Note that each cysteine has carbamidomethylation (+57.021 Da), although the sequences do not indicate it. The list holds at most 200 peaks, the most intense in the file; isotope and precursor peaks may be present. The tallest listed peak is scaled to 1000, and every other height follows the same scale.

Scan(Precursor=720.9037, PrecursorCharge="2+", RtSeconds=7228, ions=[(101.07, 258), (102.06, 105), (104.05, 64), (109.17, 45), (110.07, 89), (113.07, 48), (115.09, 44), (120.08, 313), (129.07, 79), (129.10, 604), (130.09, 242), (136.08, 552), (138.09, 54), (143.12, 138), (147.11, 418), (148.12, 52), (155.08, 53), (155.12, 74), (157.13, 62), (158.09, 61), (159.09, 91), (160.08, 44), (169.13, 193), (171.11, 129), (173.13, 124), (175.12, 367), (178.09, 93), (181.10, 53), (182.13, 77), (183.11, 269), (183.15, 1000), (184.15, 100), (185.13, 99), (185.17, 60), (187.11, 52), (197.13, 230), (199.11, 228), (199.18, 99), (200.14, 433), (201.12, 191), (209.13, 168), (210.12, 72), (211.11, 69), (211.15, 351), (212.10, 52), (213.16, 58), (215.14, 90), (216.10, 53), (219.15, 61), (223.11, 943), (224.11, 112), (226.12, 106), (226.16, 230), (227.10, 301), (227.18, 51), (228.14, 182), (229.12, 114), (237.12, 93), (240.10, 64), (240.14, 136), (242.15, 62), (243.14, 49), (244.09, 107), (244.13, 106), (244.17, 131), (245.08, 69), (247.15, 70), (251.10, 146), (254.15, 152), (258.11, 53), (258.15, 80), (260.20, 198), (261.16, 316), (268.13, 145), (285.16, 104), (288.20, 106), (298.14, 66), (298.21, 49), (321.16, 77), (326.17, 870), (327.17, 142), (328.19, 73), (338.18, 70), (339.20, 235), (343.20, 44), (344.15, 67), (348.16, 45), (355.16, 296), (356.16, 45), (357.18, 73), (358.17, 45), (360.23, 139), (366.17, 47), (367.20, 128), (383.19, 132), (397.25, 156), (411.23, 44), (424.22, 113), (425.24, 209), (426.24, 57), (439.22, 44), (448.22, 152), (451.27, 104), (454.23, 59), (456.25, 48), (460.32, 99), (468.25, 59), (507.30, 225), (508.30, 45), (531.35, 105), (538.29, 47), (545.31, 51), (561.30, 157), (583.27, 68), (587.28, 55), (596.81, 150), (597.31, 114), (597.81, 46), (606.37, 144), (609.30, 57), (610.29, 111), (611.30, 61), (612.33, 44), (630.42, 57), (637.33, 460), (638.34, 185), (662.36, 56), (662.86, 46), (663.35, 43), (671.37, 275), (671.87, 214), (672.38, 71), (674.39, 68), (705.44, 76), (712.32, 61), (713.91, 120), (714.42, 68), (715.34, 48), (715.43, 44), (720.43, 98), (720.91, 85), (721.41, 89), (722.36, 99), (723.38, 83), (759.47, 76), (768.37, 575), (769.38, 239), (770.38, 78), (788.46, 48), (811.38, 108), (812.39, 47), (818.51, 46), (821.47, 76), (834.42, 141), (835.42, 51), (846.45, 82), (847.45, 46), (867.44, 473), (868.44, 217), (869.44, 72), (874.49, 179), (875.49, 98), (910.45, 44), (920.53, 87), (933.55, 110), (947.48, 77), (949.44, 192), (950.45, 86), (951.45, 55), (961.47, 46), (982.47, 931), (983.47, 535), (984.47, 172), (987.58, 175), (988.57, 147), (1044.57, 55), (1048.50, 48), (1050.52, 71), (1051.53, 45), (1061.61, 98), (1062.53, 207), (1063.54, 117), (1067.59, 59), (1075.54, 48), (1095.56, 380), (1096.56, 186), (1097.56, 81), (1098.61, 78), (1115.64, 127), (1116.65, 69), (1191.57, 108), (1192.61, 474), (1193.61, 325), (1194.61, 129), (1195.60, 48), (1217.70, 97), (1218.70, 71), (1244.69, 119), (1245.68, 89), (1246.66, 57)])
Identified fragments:
m/z 147.11: y1
m/z 260.20: y2
m/z 460.32: y4
m/z 531.35: y5
m/z 630.42: y6
m/z 759.47: y7
m/z 874.49: y8
m/z 987.58: y9
m/z 1115.64: y10
m/z 1244.69: y11
m/z 671.37: y12++
m/z 197.13: b2
m/z 326.17: b3
m/z 454.23: b4
m/z 811.38: b7
m/z 910.45: b8
m/z 129.10: y1-H2O
m/z 130.09: y1-NH3
m/z 1098.61: y10-NH3
m/z 662.36: y12-H2O++
m/z 1050.52: b10-H2O
m/z 169.13: a2
m/z 720.91: precursor++
m/z 101.07: imm(Q)
m/z 102.06: imm(E)
m/z 148.12: y1 M+1
m/z 327.17: b3 M+1
m/z 662.86: y12-H2O++ M+1
m/z 671.87: y12++ M+1
m/z 672.38: y12++ M+2
m/z 721.41: precursor++ M+1
m/z 812.39: b7 M+1
m/z 875.49: y8 M+1
m/z 1051.53: b10-H2O M+1
m/z 1116.65: y10 M+1
m/z 1245.68: y11 M+1
Putative IDs:
- VPEQLDEVASILK (prob. 0.99)
Formula: C64H109N15O22
Matched intensity: 20%
Backbone bonds with an ion: 11 of 12
Taxon: Candida albicans
Residues whose order the peaks leave open: S10-I11
Likely also present: SYPLDVMGEIYR (2+), giving y1 175.12, b2 251.10, y2 338.18, b3 348.16, y3 451.27, y5 637.33, y6 768.37, y7 867.44, y8 982.47, y9 1095.56, y10 1192.61

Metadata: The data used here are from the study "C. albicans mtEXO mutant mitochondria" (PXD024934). Sample source (organism): Candida albicans. Digestion: trypsin. Fragmentation: HCD; instrument: LTQ Orbitrap Elite.